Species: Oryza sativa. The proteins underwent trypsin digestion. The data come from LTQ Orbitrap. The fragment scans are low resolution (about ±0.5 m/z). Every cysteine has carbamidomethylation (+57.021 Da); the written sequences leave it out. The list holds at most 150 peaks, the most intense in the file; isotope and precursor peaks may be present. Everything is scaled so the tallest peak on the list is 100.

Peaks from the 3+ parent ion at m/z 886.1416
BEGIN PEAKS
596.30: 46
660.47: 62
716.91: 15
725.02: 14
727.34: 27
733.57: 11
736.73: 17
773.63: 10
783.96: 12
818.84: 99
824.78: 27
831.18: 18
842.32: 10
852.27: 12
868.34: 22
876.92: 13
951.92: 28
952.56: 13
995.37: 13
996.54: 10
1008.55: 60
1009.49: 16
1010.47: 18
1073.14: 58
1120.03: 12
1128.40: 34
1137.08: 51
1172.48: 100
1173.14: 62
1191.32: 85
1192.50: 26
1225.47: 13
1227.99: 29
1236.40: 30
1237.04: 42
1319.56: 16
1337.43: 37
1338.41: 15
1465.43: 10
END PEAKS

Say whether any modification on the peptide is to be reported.
None to report.

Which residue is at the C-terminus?
It is lysine (K).

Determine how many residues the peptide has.
It has 23 residues.

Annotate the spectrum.
y8+ 995.37
y10+ +PV 1191.32
y10++ 596.30
y11+ +K 1319.56
y11++ 660.47
y12++ +L 716.91
y17++ 1008.55
y18++ +E 1073.14
y19++ +Q 1137.08
y20++ +A 1172.48
y21++ +Q 1237.04
y21+++ 824.78
b12+ 1337.43
b13+ +K 1465.43
b13++ 733.57
b15++ or y14++ 831.18
y8+ isotope 996.54
y10+ isotope 1192.50
b12+ isotope 1338.41

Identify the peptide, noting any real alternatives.
LAQAQEILEDLLKPVEESQDFLK
Probability: 99%

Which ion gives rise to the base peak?
The peak at m/z 1172.48 belongs to y20++, i.e. the last 20 residues (AQEILEDLLKPVEESQDFLK), charge 2+.

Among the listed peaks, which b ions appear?
b12 and b13.